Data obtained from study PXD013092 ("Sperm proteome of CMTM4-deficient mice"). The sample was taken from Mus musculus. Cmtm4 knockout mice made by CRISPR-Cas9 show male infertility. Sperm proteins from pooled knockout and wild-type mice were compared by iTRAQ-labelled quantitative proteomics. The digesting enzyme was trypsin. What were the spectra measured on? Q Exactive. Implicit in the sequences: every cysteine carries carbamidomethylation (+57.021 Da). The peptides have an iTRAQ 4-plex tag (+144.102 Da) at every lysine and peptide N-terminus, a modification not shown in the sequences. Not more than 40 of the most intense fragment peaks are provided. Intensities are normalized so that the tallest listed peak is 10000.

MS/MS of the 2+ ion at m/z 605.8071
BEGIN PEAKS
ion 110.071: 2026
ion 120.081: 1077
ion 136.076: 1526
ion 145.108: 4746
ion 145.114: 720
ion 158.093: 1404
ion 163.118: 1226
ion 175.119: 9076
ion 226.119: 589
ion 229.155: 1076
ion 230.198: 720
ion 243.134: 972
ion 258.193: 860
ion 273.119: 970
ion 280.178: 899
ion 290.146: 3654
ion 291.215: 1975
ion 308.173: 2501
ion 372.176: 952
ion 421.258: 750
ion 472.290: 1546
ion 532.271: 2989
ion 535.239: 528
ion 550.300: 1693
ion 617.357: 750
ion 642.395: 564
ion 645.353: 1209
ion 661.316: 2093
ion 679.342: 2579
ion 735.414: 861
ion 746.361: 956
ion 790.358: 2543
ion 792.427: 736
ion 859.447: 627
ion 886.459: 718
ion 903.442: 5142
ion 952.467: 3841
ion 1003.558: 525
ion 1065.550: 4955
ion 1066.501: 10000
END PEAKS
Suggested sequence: YLEELEDR
Certainty: firm
PTMs: only the fixed ones; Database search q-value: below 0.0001; Precursor neutral mass: 1209.600 Da
What each peak is: 136.076: imm(Y), 145.108: intact tag, 158.093: y(1)-NH3, 175.119: y(1), 243.134: int. LE, 273.119: y(2)-NH3, 280.178: a(1), 290.146: y(2), 308.173: b(1), 372.176: int. LEE, 421.258: b(2), 532.271: y(4), 550.300: b(3), 661.316: y(5), 679.342: b(4), 790.358: y(6), 792.427: b(5), 903.442: y(7)